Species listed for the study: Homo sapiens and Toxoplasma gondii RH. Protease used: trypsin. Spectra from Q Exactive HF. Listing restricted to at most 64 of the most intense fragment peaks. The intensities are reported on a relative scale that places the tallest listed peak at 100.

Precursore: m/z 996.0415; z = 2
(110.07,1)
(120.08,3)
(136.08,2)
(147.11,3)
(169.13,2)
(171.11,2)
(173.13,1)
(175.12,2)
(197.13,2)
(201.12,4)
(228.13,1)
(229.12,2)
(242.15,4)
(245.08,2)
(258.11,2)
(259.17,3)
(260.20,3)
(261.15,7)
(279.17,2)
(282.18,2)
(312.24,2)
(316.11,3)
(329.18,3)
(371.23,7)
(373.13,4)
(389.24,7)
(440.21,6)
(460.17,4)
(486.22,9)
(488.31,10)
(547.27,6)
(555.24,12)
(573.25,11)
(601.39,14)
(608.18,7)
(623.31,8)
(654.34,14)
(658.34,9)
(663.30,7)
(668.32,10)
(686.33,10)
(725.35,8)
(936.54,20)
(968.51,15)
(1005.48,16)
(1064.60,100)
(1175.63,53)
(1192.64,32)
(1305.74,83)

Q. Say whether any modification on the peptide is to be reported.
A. No, none.

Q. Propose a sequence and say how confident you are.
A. LGAEDSILQGASTFLVELK
Conf.: firm

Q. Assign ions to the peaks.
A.
147.11: y1
260.20: y2
389.24: y3
488.31: y4
601.39: y5
936.54: y8
1064.60: y10
1192.64: y11
1305.74: y12
171.11: b2
242.15: b3
486.22: b5
573.25: b6
686.33: b7
371.23: y3-H2O
1175.63: y11-NH3
555.24: b6-H2O
668.32: b7-H2O
658.34: a7
173.13: int(SI-CO)
201.12: int(SI)
229.12: int(VE)
245.08: int(ED)
258.11: int(GAE)
316.11: int(AED)
120.08: imm F

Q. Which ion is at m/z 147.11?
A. m/z 147.11 corresponds to y1, i.e. the last residue (K), charge 1+.

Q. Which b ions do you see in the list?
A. b2, b3, b5, b6 and b7.

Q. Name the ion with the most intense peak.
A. Assignment for m/z 1064.60: y10, i.e. the last 10 residues (GASTFLVELK), charge 1+.

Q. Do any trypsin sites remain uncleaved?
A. None.